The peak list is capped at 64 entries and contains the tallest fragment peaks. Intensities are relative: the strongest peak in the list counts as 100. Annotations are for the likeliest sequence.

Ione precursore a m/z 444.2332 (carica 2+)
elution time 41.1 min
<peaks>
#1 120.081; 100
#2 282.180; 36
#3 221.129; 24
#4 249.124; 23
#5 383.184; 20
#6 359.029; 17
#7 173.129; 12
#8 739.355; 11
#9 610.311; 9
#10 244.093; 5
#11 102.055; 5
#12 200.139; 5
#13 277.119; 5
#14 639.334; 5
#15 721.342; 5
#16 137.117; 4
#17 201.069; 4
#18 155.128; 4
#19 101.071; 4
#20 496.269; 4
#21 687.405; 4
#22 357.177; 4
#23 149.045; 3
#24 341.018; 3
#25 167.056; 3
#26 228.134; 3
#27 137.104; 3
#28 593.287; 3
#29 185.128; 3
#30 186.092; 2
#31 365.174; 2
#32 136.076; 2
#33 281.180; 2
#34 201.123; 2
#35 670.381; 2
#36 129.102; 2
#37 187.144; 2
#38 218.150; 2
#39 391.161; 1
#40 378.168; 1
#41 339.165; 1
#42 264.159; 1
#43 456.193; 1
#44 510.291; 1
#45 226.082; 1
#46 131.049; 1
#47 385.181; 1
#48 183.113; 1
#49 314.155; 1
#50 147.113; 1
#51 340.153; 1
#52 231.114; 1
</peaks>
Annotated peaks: -
Proposed sequence: unknown
Measured neutral mass: 886.452 Da

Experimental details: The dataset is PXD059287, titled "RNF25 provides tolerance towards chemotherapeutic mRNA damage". Organism(s): Homo sapiens. Recorded for this sample: strain: HAP1; material: cells; dose: 5 µM; time: 4 hours; extract: diGly (ubiquitin remnant) peptide enrichment. The sample was digested using trypsin. Which instrument and fragmentation? Q Exactive Plus and HCD.